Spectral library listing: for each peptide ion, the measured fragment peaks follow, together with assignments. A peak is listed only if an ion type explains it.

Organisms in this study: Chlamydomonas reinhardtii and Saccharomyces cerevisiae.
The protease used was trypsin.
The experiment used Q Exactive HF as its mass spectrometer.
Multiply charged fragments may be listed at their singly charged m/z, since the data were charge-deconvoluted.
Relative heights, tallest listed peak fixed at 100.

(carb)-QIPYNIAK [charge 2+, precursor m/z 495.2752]
129.102 29 y(1)-H2O
130.086 14 y(1)-NH3
136.076 19 imm(Y)
144.077 24 a(1)
147.113 24 y(1)
172.072 100 b(1)
375.167 28 int. PYN
445.275 9 y(4)
488.250 16 int. IPYN
559.288 9 int. PYNIA
608.340 10 y(5)
705.392 98 y(6)
818.472 13 y(7)
Posterior probability: 0.90